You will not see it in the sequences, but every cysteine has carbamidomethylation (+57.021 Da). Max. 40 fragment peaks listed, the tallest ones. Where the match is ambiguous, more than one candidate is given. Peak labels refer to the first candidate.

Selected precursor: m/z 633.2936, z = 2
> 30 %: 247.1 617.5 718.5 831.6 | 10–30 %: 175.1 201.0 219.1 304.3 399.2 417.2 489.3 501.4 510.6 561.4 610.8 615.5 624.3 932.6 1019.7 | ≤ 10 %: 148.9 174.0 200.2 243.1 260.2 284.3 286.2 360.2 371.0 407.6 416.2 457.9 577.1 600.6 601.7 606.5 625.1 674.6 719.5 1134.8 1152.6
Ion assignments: 175.1 -> y(1)+ +R, 304.3 -> y(2)+ +E, 489.3 -> y(4)+ +NA, 617.5 -> y(5)+ +Q, 718.5 -> y(6)+ +T, 831.6 -> y(7)+ +L, 416.2 -> y(7)++, 932.6 -> y(8)+ +T, 1019.7 -> y(9)+ +S, 510.6 -> y(9)++, 1134.8 -> y(10)+ +D, 247.1 -> b(2)+ +MD, 286.2 -> y(2)-H2O+, 407.6 -> y(7)-H2O++, 457.9 -> y(8)-H2O++, 501.4 -> y(9)-H2O++, 417.2 -> b(4)-H2O+, 219.1 -> a(2)+, 624.3 -> prec-H2O++, 719.5 -> y(6)+ isotope
Likeliest peptide: MDSTLTQNAER
Reliability: 0.99
Next best: none close
Modifications: none
Intensity explained: 69%
Cleavages seen: 9 of 10
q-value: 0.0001
Neutral mass: 1264.573 Da

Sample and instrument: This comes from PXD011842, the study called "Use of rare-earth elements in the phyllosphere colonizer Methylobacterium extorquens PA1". Sample species: Methylorubrum extorquens PA1. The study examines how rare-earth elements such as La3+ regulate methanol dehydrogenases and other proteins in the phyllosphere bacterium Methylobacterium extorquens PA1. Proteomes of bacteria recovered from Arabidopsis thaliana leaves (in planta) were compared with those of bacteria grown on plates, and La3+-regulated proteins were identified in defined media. Sample conditions: strain: PA1; material: bacterial cells. The protein sample was treated with trypsin for digestion. The instrument was Orbitrap Fusion, and the fragmentation method was HCD. Fragment tolerance: 0.5 m/z.